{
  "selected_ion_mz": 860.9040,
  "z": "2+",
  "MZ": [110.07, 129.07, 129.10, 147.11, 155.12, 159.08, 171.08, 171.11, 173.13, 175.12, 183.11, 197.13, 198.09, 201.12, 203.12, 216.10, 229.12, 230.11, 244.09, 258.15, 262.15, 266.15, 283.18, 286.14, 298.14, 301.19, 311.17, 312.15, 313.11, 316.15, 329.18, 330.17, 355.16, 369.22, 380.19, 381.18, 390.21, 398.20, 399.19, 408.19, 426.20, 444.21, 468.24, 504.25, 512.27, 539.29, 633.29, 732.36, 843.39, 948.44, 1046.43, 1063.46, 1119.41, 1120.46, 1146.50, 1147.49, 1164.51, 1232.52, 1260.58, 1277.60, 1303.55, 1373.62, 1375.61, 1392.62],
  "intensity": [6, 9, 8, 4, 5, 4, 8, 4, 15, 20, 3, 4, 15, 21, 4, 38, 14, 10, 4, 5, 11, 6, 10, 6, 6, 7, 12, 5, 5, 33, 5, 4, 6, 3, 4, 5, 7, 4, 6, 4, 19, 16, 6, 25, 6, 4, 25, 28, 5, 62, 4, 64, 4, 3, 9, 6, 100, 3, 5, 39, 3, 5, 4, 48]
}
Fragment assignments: y1 at 175.12, y2 at 262.15, y3 at 390.21, y4 at 504.25, y5 at 633.29, y6 at 732.36, y8 at 948.44, y9 at 1063.46, y10 at 1164.51, y11 at 1277.60, y12 at 1392.62, b2 at 129.07, b3 at 216.10, b4 at 329.18, b5 at 444.21, y7-18 at 843.39, y9-17 at 1046.43, y10-18 at 1146.50, y10-17 at 1147.49, y11-17 at 1260.58, b3-18 at 198.09, b4-18 at 311.17, b5-18 at 426.20, b6-18 at 539.29, a4 at 301.19, internal AS at 159.08, internal SL-28 at 173.13, internal SL-18 at 183.11, internal SL at 201.12, internal LD at 229.12, internal EN at 244.09, internal SLD-18 at 298.14, internal SLD at 316.15, internal DLT at 330.17
Candidates, best first:
* GASLDLTDSEVENQSR [0.99]
Formula: C68H113N21O31; Calculated monoisotopic mass: 1719.7911 Da; Error: +1.3 ppm; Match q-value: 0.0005; Residues the ladder does not order: G1-A2, S9-E10

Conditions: Organisms in this study: Spodoptera frugiperda and Trichoplusia ni. Conditions of this sample: strain: Sf21; material: cells; extract: tryptic peptides, high pH reversed-phase prefractionated; method: MaxQuant Andromeda peak list, HCD FTMS. Proteolysis was carried out with trypsin. Multiply charged fragments may be listed at their singly charged m/z, since the data were charge-deconvoluted.